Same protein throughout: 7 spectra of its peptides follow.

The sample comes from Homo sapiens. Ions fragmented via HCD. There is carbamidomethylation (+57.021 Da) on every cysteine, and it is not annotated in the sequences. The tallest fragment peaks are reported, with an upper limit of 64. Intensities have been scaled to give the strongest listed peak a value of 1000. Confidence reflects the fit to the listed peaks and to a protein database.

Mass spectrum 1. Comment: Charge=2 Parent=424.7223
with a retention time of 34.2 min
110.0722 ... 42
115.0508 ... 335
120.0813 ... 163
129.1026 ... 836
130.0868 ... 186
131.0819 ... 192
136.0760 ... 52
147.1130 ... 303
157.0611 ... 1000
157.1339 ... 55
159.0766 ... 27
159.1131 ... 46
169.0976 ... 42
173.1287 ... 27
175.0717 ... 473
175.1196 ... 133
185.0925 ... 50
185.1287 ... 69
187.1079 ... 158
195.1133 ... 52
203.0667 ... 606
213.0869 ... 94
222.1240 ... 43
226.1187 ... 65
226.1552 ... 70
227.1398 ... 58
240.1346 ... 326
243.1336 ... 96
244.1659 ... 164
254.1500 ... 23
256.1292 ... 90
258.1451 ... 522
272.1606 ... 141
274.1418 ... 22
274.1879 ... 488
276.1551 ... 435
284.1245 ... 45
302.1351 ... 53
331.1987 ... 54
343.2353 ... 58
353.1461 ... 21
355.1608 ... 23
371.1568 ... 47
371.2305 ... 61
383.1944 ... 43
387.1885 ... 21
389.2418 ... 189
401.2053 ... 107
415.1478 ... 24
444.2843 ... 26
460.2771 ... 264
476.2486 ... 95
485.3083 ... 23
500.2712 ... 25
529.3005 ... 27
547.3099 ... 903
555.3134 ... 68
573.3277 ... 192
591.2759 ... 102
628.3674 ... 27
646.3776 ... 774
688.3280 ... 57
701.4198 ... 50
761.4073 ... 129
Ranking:
* SDVSAIEK [almost certain, 99%]
Annotated peaks:
129.10  y1-18
130.09  y1-17
131.08  internal-SA-28
147.11  y1
157.13  internal-AI-28
159.08  internal-SA
159.11  internal-VS-28
169.10  internal-VS-18
175.07  a2
185.13  internal-AI
187.11  internal-VS
203.07  b2
243.13  internal-IE
254.15  internal-SAI-18
258.15  y2-18
272.16  internal-SAI
274.14  a3
276.16  y2
284.12  b3-18
302.14  b3
371.16  b4-18
371.23  y3-18
389.24  y3
401.21  internal-SAIE
460.28  y4
529.30  y5-18
547.31  y5
628.37  y6-18
646.38  y6
761.41  y7

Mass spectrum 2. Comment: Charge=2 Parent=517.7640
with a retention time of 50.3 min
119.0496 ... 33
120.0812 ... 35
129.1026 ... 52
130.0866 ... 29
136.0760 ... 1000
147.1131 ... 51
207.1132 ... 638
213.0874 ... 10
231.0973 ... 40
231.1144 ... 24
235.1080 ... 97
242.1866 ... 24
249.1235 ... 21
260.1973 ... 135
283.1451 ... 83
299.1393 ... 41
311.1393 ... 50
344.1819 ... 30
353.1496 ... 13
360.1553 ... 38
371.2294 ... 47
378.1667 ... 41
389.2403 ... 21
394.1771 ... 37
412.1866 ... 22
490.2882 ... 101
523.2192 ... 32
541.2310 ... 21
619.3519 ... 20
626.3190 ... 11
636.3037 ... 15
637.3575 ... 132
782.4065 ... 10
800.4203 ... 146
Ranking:
* AYYFTELK [almost certain, 99%]
Annotated peaks:
120.08  Imm-F
129.10  y1-18
130.09  y1-17
136.08  Imm-Y
147.11  y1
207.11  a2
213.09  internal-TE-18
231.10  internal-TE
231.11  internal-FT-18
235.11  b2
242.19  y2-18
249.12  internal-FT
260.20  y2
283.15  internal-YF-28
311.14  internal-YF
344.18  internal-TEL
360.16  internal-FTE-18
371.23  y3-18
378.17  internal-FTE
389.24  y3
394.18  internal-YFT-18
412.19  internal-YFT
490.29  y4
541.23  internal-YFTE
619.35  y5-18
637.36  y5
782.41  y6-18
800.42  y6

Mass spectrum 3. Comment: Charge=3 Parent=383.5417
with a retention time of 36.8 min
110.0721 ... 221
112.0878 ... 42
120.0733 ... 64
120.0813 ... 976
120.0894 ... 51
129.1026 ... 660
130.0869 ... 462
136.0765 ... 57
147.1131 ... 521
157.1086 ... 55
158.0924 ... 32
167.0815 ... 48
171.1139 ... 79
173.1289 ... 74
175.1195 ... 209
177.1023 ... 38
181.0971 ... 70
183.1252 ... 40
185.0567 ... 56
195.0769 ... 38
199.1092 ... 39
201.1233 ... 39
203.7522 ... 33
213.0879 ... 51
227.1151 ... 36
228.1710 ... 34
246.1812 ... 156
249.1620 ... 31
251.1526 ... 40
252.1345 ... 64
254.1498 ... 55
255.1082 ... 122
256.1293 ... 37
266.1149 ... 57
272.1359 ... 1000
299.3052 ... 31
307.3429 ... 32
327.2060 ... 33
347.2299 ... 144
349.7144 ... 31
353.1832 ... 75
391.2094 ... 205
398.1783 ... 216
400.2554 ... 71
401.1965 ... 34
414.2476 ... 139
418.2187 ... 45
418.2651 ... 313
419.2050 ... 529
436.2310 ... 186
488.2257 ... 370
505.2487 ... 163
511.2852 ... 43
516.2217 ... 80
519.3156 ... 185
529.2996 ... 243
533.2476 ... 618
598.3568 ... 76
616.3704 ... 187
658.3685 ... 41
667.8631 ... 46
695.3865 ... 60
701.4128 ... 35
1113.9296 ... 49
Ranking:
* RDFNPTATVK [almost certain, 99%]
Annotated peaks:
112.09  Imm-R-17
120.08  Imm-F
129.10  y1-18
130.09  y1-17
147.11  y1
171.11  internal-PT-28
181.10  internal-PT-18
199.11  internal-PT
201.12  y4-17^2
228.17  y2-18
246.18  y2
251.15  y5-18^2
255.11  b2-17
272.14  b2
347.23  y3
391.21  a3
400.26  y4-18
401.20  b3-18
418.27  y4
419.21  b3
516.22  b4-17
519.32  y5
533.25  b4
598.36  y6-18
616.37  y6

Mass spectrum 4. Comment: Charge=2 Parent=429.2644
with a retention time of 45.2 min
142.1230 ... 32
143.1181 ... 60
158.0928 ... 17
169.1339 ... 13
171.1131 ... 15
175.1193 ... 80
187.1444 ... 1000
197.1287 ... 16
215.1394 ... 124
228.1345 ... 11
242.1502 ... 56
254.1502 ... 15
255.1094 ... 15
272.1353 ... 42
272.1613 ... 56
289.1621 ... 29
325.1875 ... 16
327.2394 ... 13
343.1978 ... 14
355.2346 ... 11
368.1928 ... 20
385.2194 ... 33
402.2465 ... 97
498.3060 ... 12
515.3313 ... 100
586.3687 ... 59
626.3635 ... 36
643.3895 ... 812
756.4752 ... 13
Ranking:
* TLGAILNR [almost certain, 99%]
Annotated peaks:
143.12  internal-LG-28
158.09  y1-17
171.11  internal-LG
175.12  y1
187.14  a2
197.13  b2-18
215.14  b2
228.13  internal-LN
242.15  internal-LGA
254.15  b3-18
272.14  y2-17
272.16  b3
289.16  y2
325.19  b4-18
343.20  b4
355.23  internal-LGAI
385.22  y3-17
402.25  y3
498.31  y4-17
515.33  y4
586.37  y5
626.36  y6-17
643.39  y6
756.48  y7

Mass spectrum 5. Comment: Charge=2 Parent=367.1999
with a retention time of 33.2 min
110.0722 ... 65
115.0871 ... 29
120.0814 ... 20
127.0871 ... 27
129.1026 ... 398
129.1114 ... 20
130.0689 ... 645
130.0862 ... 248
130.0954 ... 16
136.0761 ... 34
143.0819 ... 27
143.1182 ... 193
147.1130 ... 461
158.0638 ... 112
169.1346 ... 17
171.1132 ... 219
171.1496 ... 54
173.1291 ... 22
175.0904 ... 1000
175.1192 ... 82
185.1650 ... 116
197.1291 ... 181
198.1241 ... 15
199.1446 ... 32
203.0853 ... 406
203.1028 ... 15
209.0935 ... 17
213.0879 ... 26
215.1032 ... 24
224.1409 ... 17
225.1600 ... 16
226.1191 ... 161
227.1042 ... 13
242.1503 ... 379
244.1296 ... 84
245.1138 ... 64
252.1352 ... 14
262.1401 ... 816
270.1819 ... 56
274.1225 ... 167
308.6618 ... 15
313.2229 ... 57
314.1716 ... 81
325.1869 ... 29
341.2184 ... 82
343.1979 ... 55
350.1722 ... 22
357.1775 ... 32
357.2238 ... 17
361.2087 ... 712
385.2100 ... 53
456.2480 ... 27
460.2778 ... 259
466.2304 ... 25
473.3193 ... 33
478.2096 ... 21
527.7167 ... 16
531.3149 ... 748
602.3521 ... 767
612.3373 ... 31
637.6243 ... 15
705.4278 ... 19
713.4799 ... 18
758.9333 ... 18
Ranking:
* MAAVVDK [almost certain, 99%]
Annotated peaks:
115.09  internal-AA-28
129.10  y1-18
130.09  y1-17
143.08  internal-AA
143.12  internal-AV-28
147.11  y1
171.11  internal-AV
171.15  internal-VV-28
175.09  a2
199.14  internal-VV
203.09  b2
215.10  internal-VD
242.15  internal-AAV
244.13  y2-18
245.11  y2-17
262.14  y2
270.18  internal-AVV
274.12  b3
314.17  internal-VVD
341.22  internal-AAVV
343.20  y3-18
361.21  y3
385.21  internal-AVVD
460.28  y4
531.31  y5
602.35  y6

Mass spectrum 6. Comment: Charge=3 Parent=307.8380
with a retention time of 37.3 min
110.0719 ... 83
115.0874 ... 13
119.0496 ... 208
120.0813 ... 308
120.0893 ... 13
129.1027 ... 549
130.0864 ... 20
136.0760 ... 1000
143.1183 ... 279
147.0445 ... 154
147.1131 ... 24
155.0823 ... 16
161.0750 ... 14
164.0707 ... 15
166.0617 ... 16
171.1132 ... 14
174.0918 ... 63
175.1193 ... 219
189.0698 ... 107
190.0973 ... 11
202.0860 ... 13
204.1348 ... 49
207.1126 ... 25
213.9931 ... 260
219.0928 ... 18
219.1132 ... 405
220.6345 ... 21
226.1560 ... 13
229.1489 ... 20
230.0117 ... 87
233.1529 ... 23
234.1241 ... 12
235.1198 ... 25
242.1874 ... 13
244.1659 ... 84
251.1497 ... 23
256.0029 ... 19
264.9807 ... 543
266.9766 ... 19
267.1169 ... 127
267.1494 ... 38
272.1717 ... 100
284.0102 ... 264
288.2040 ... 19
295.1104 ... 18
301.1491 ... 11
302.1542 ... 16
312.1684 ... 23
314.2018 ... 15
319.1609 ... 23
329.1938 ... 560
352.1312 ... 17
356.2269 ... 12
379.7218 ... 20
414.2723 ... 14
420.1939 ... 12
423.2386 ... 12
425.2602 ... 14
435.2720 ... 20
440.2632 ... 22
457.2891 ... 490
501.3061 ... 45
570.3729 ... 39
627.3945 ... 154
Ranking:
* YMGIKGPR [almost certain, 99%]
Annotated peaks:
136.08  Imm-Y
143.12  internal-GI-28
155.08  internal-GP
161.08  internal-MG-28
171.11  internal-GI
175.12  y1
189.07  internal-MG
220.63  y4-17^2
229.15  y4^2
242.19  internal-IK
267.12  a2
272.17  y2
295.11  b2
302.15  internal-MGI
312.17  y3-17
314.20  y6^2
329.19  y3
352.13  b3
356.23  internal-GIKG
379.72  y7^2
440.26  y4-17
457.29  y4
570.37  y5
627.39  y6

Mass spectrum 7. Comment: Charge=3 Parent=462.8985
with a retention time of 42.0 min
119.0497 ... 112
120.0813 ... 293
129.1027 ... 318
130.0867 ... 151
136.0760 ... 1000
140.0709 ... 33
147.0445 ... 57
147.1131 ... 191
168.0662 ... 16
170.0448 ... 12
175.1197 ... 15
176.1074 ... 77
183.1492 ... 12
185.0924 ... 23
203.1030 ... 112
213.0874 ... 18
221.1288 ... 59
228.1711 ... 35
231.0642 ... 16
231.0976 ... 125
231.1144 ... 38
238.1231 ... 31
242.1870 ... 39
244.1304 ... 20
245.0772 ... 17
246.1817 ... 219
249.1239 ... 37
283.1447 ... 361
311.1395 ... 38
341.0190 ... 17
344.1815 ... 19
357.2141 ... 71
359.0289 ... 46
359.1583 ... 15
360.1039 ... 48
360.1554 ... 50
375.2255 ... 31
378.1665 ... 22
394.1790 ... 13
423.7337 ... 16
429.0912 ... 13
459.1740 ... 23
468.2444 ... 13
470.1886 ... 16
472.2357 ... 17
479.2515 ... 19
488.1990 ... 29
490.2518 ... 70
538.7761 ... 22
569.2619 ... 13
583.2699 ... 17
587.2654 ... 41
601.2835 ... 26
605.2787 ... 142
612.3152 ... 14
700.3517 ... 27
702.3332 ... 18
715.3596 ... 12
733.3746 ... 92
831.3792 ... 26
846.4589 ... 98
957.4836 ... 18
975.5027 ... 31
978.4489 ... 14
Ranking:
* YFTELKDDQ[+0.9840]VK [almost certain, 99%]
Annotated peaks:
120.08  Imm-F
129.10  y1-18
130.09  y1-17
136.08  Imm-Y
147.11  y1
203.10  internal-TE-28
213.09  internal-TE-18
221.13  internal-FT-28
228.17  y2-18
231.10  internal-TE
231.11  internal-FT-18
242.19  internal-LK
244.13  internal-KD
245.08  internal-DQ[+0.9840]
246.18  y2
249.12  internal-FT
283.14  a2
311.14  b2
344.18  internal-TEL
357.21  y3-18
359.16  internal-KDD
360.10  internal-DDQ[+0.9840]
360.16  internal-FTE-18
375.23  y3
378.17  internal-FTE
394.18  b3-18
423.73  y7^2
459.17  internal-DDQ[+0.9840]V
479.25  y8-18^2
488.20  internal-KDDQ[+0.9840]
490.25  y4
538.78  y9^2
587.27  y5-18
605.28  y5
612.32  y10^2
715.36  y6-18
733.37  y6
846.46  y7
957.48  y8-18
975.50  y8

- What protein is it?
  Hexokinase-1 (HK1, P19367).

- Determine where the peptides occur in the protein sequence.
  AYYFTELK (8-15), YFTELKDDQVK (10-20), RDFNPTATVK (53-62), SDVSAIEK (337-344), TLGAILNR (389-396), YMGIKGPR (588-595), MAAVVDK (838-844).

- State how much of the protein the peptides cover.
  Residues covered: 54; residues in the protein: 917; coverage: 6%.